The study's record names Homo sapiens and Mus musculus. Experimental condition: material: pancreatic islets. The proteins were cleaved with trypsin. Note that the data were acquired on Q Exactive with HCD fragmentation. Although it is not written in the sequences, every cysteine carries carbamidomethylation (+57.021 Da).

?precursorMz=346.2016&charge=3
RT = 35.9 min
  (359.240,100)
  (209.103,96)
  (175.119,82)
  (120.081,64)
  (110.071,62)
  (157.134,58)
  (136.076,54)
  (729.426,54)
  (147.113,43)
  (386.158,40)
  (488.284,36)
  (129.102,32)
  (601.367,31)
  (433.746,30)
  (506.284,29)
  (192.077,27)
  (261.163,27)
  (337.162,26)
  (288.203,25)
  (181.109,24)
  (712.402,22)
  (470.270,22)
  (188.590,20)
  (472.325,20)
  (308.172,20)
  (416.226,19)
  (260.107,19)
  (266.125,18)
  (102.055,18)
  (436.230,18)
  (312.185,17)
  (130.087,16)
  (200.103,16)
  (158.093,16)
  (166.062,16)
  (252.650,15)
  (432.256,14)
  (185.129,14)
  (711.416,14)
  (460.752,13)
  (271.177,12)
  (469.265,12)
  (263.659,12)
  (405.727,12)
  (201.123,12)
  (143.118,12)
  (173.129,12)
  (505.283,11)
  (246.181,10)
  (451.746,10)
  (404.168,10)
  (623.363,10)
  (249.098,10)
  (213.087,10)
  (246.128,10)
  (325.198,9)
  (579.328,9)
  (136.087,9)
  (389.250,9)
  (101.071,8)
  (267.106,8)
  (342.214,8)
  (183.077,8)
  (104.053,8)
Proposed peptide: LGHQLAEIR [0.75]; else LGHQLEAIR [0.25]
Observed mass: 1035.583 Da
Fragment ions for the leading candidate:
Imm-Q 101.07
Imm-E 102.06
Imm-H 110.07
a2 143.12
y1-NH3 158.09
y1 175.12
y2-NH3 271.18
y2 288.20
b3 308.17
y7++ 433.75
b4 436.23
y4-H2O 470.27
y4 488.28
y5 601.37
y6-H2O 711.42
y6-NH3 712.40
y6 729.43